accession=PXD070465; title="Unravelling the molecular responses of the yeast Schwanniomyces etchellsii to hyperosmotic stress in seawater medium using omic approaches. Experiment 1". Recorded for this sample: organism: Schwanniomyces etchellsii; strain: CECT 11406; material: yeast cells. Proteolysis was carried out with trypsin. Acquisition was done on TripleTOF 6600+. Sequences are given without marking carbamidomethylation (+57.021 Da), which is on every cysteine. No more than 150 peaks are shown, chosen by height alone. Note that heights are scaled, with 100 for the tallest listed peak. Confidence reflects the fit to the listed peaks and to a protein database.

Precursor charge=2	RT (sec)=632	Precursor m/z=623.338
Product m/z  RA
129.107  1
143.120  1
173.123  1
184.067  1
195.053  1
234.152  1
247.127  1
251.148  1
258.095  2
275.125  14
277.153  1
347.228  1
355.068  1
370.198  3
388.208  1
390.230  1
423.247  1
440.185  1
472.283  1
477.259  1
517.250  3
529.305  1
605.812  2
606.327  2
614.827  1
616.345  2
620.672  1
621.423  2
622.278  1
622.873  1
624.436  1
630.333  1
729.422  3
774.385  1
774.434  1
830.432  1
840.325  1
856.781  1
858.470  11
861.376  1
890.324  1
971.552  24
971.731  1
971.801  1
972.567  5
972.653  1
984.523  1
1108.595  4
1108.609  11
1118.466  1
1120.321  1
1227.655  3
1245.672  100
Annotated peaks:
ion	m/z
a2	247.127
b2	275.125
b3-H2O	370.198
b3	388.208
y4	472.283
b4	517.250
y5	529.305
p-NH3++	614.827
y6	616.345
b5	630.333
y7	729.422
b7	774.385
y8	858.470
y9	971.552
b9	984.523
y10	1108.609
p	1245.672
Putative IDs:
1. HHLEISGPISR - very high
Molecular formula: C54H88N18O16 | Monoisotopic mass: 1244.6626 Da | Matched intensity: 81% | Stretches of unproven order: P8-I9, S10-R11